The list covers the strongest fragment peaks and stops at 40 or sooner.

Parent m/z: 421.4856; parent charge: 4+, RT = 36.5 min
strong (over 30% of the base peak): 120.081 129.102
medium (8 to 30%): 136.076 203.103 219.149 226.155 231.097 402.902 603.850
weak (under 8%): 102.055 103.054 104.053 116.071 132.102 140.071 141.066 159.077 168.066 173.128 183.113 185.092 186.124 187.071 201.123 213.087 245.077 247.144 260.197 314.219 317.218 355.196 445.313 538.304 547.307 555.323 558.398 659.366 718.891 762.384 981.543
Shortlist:
1) FVTEPKEMYLKGKL 0.99
Modifications: none | Elemental formula: C79H127N17O21S | Precursor mass error: +1.2 ppm | Backbone bonds with an ion: 9 of 13 | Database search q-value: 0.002 | Protein match: Slow skeletal muscle myosin heavy chain (F6KPD8) | Location: 39-52 | Residues the ladder does not order: F1-V2, T3-E4, E7-Y9
Fragment ions: 102.055 immonium E; 104.053 immonium M; 120.081 immonium F; 132.102 y(1); 136.076 immonium Y; 173.128 internal VT-28; 183.113 internal VT-18; 186.124 internal KG; 201.123 internal VT; 203.103 internal TE-28; 213.087 internal TE-18; 219.149 a(2); 226.155 internal PK; 231.097 internal TE; 247.144 b(2); 260.197 y(2); 314.219 internal KGK; 317.218 y(3); 355.196 internal EPK; 402.902 y(10)^3; 445.313 y(4); 555.323 y(9)^2; 558.398 y(5); 603.850 y(10)^2; 659.366 y(11)-18^2; 718.891 y(12)^2; 762.384 internal PKEMYL; 981.543 y(8)

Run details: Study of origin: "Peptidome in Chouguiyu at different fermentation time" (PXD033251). Organism: Siniperca chuatsi. Recorded for this sample: material: fermented fish (Chouguiyu); treatment: spontaneous fermentation; time: 8 days fermentation; extract: peptide extract (0.01 M HCl, ethanol deproteinised). Digestion: none; peptides measured without protease treatment. Instrument used: Q Exactive HF. Fragmentation used: HCD.